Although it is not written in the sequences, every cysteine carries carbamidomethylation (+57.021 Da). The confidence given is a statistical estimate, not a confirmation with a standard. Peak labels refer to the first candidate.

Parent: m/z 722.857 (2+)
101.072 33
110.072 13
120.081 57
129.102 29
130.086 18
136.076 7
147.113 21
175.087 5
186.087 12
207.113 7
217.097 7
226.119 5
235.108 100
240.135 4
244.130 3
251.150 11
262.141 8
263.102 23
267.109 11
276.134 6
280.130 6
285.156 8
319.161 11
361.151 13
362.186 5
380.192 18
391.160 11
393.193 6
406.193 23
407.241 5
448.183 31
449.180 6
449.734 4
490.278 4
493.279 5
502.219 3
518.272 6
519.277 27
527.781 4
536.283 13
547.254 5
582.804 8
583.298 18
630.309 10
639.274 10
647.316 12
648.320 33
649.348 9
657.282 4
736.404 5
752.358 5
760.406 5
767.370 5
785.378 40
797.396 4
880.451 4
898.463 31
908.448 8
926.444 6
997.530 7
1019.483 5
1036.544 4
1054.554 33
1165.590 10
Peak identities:
101.072 → imm Q
110.072 → imm H
120.081 → imm F
129.102 → y1-H2O
130.086 → y1-NH3
147.113 → y1
186.087 → int QG
235.108 → a2
244.130 → y2-H2O
251.150 → int LH
262.141 → y2
263.102 → b2
267.109 → int HE
276.134 → int FQ
285.156 → int QGV
319.161 → y3
380.192 → int LHE
391.160 → b3
393.193 → y7++
406.193 → y4
407.241 → int GVLH
448.183 → b4
449.734 → y8++
493.279 → int LHEL
519.277 → y5
527.781 → y10++
547.254 → b5
582.804 → y11-H2O++
583.298 → y11-NH3++
630.309 → y6-H2O
648.320 → y6
767.370 → y7-H2O
785.378 → y7
797.396 → b7
880.451 → y8-H2O
898.463 → y8
926.444 → b8
997.530 → y9
1036.544 → y10-H2O
1054.554 → y10
1165.590 → y11-NH3
Interpretation: DFQGVLHELSGDK
Reliability: 99%
Modifications: none; Source protein: Cilia- and flagella-associated protein 58 (CFAP58, Q5T655); Position in protein: 22-34; Organism: Homo sapiens; Observed mass: 1443.699 Da; Residues whose order the peaks leave open: D1-F2

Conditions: This sample is of Homo sapiens origin. The sample: material: ejaculated spermatozoa. Digestion of the proteins employed trypsin. Fragmentation | HCD.